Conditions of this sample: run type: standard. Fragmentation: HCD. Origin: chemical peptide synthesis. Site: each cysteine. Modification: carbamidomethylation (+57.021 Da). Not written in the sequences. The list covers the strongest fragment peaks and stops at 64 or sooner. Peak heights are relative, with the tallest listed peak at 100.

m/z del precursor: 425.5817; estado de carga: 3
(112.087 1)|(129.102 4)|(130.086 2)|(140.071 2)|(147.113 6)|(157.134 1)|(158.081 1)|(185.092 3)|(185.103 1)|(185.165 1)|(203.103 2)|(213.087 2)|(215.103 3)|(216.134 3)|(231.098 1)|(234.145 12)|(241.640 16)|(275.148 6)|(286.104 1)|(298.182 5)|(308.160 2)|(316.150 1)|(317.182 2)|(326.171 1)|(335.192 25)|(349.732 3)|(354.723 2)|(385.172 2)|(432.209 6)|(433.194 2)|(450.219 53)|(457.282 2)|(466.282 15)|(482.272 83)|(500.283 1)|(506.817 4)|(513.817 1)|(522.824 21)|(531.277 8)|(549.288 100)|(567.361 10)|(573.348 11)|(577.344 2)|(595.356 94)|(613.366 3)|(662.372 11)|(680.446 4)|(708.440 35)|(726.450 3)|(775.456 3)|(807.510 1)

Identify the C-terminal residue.
Residue: lysine (K).

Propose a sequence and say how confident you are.
ETLRLLVDTSK
Reliability: 0.99

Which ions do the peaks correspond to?
y(5) at 549.288, b(5)-H2O at 595.356, b(4)-H2O at 482.272, y(4) at 450.219, b(6)-H2O at 708.440, y(3) at 335.192, y(9)^2+ at 522.824, b(4)-H2O^2+ at 241.640, y(8)^2+ at 466.282, y(2) at 234.145, y(6) at 662.372, y(10)^2+ at 573.348, y(5)-H2O at 531.277, y(5)^2+ at 275.148, y(4)-H2O at 432.209, y(1) at 147.113, b(5)-H2O^2+ at 298.182, y(1)-H2O at 129.102, y(2)-H2O at 216.134, b(5) at 613.366, internal VD at 215.103, y(7) at 775.456, b(6) at 726.450, b(6)-H2O^2+ at 354.723, b(2)-H2O at 213.087, y(8)-H2O^2+ at 457.282, a(2) at 203.103, y(1)-NH3 at 130.086, y(3)-H2O at 317.182, y(4)-NH3 at 433.194, b(3)-H2O at 326.171, b(7)-H2O at 807.510, R-NH3 immonium at 112.087, y(9)-H2O^2+ at 513.817, internal VDT at 316.150, b(2) at 231.098, b(4) at 500.283

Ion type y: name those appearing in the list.
y1, y2, y3, y4, y5, y6, y7, y8, y9 and y10.

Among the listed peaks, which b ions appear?
b2, b4, b5 and b6.

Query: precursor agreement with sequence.
Calc. m/z 425.5820, error -0.7 ppm.

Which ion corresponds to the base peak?
m/z 549.288, ion y(5), the last 5 residues (VDTSK), charge 1+.